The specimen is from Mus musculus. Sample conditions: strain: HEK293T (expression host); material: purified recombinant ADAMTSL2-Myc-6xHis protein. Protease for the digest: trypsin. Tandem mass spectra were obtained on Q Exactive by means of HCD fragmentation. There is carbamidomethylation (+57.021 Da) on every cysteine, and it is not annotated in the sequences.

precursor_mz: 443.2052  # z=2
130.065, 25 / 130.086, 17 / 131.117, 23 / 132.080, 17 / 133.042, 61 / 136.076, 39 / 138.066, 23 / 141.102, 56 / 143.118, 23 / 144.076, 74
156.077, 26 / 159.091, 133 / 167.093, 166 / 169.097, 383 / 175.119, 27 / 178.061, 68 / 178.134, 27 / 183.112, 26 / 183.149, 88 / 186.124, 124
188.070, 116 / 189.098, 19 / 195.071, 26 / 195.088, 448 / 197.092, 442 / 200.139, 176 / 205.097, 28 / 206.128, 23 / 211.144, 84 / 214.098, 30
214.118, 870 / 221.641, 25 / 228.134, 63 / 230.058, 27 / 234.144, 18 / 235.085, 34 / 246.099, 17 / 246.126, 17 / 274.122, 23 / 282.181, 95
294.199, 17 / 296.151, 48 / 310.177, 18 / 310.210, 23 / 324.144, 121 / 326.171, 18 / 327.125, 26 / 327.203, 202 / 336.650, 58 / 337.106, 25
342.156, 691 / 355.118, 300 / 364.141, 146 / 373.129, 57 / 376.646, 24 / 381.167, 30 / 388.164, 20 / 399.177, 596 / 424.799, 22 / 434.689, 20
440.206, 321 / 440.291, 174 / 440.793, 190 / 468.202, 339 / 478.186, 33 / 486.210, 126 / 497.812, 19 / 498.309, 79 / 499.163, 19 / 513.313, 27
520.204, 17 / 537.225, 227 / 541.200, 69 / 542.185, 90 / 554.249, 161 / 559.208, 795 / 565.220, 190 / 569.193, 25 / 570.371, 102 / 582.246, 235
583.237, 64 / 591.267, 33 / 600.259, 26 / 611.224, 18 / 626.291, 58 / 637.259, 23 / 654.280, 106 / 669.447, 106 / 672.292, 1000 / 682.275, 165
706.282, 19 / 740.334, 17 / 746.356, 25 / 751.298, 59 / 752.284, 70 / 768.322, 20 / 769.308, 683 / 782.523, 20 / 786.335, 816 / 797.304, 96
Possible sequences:
  VNLCGHW [99%]
Formula: C39H56N12O10S; Precursor error: -0.5 ppm; Intensity explained: 63%; Protein: ADAMTS-like protein 2 (Adamtsl2, Q7TSK7); Precursor neutral mass: 884.396 Da; Cleavage: one end was not made by the enzyme; Order taken from the database: none
Peak labels: 672.29: y5; 214.12: b2; 786.34: y6; 559.21: y4; 342.16: y2; 769.31: y6-17; 399.18: y3; 195.09: int. GH; 197.09: b2-17; 468.20: int. LCGH; 355.12: int. CGH; 327.20: b3; 200.14: int. NL-28; 167.09: int. GH-28; 159.09: W immonium; 186.12: a2; 324.14: y2-18; 541.20: y4-18; 228.13: int. NL; 133.04: C(cam) immonium; 336.65: y5(2+); 381.17: y3-18; 205.10: y1; 274.12: int. LC; 388.16: int. NLC; 434.69: parent-17(2+); 310.18: b3-17; 246.13: int. LC-28